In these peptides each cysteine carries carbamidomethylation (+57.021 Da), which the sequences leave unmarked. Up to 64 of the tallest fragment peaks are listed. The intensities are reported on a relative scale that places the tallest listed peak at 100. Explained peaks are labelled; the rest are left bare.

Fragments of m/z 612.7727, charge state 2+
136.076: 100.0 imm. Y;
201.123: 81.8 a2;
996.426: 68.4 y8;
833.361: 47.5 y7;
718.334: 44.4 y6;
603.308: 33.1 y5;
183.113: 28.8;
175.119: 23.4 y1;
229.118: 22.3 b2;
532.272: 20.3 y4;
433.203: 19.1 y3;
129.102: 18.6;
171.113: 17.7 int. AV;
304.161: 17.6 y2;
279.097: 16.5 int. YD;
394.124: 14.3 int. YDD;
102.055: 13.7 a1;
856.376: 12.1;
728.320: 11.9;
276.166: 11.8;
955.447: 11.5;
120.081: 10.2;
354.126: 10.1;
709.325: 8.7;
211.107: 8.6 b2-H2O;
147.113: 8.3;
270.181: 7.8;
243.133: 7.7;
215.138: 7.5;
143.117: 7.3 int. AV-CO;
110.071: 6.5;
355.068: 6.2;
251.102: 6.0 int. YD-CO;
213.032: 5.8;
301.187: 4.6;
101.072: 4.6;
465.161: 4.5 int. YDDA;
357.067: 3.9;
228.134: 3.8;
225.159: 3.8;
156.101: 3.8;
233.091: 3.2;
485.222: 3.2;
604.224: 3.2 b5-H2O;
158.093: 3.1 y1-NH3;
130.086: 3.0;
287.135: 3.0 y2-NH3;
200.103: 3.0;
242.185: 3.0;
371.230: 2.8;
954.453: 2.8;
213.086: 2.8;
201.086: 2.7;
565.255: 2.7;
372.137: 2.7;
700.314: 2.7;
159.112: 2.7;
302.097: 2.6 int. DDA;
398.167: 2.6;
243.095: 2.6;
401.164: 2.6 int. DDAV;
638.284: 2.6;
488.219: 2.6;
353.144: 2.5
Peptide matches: {"EVYDDAVEER": "99%"}
PTMs: none
Elemental formula: C51H77N13O22
Error: +0.2 ppm
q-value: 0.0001
Protein: Histone-binding protein RBBP7 (rbbp7, Q7ZTY4)
Taxon: Danio rerio

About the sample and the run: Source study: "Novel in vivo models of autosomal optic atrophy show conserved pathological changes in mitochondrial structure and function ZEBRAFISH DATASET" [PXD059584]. Derived from Danio rerio. 25 larval heads lysed in LYSE buffer with beads and sonication; iST kit (PreOmics) digestion; C18 nano-LC (Ultimate 3000 RSLCnano) on Q Exactive, HCD; MaxQuant label-free quantification. Sample conditions: material: larval heads. The proteins were cleaved with trypsin. Which instrument? Q Exactive. Peaks come from MaxQuant's processed lists, in which most multiply charged fragments are given as 1+.